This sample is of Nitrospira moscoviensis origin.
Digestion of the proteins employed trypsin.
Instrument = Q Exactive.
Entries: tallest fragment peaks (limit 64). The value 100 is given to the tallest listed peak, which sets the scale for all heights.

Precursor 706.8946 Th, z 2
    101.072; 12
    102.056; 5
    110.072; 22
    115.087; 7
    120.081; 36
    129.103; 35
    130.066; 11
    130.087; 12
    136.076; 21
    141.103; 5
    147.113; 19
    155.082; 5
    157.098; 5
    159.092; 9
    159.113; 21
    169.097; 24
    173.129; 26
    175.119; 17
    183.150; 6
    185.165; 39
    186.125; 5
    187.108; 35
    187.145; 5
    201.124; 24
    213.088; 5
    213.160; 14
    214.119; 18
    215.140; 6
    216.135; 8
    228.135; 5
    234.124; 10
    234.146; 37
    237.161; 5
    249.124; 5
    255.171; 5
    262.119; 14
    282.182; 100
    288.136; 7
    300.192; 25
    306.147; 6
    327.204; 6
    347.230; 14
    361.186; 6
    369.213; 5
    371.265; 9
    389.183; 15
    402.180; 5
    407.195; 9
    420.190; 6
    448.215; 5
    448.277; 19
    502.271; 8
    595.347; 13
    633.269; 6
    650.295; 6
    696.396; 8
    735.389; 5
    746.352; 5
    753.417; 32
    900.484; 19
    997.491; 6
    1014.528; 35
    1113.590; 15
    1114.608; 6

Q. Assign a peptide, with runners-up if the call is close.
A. VSLVNFGTFTISK - 0.99

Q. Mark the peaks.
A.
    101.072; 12 unknown
    102.056; 5 unknown
    110.072; 22 unknown
    115.087; 7 unknown
    120.081; 36 imm(F)
    129.103; 35 y1-18
    130.066; 11 unknown
    130.087; 12 y1-17
    136.076; 21 unknown
    141.103; 5 unknown
    147.113; 19 y1
    155.082; 5 unknown
    157.098; 5 unknown
    159.092; 9 unknown
    159.113; 21 a2
    169.097; 24 b2-18
    173.129; 26 internal SL-28
    175.119; 17 unknown
    183.150; 6 unknown
    185.165; 39 internal LV-28
    186.125; 5 internal VN-28
    187.108; 35 b2
    187.145; 5 internal TI-28
    201.124; 24 internal SL
    213.088; 5 unknown
    213.160; 14 internal LV
    214.119; 18 internal VN
    215.140; 6 internal TI
    216.135; 8 y2-18
    228.135; 5 unknown
    234.124; 10 internal NF-28
    234.146; 37 y2
    237.161; 5 unknown
    249.124; 5 internal TF
    255.171; 5 unknown
    262.119; 14 internal NF
    282.182; 100 b3-18
    288.136; 7 internal FGT-18
    300.192; 25 b3
    306.147; 6 internal FGT
    327.204; 6 internal LVN
    347.230; 14 y3
    361.186; 6 internal VNF
    369.213; 5 unknown
    371.265; 9 unknown
    389.183; 15 unknown
    402.180; 5 unknown
    407.195; 9 internal GTFT
    420.190; 6 internal NFGT
    448.215; 5 unknown
    448.277; 19 y4
    502.271; 8 unknown
    595.347; 13 y5
    633.269; 6 unknown
    650.295; 6 unknown
    696.396; 8 y6
    735.389; 5 unknown
    746.352; 5 unknown
    753.417; 32 y7
    900.484; 19 y8
    997.491; 6 unknown
    1014.528; 35 y9
    1113.590; 15 y10
    1114.608; 6 unknown

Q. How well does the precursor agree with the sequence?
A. Calculated m/z: 706.8928; error: +2.5 ppm.

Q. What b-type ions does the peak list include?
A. b2 and b3.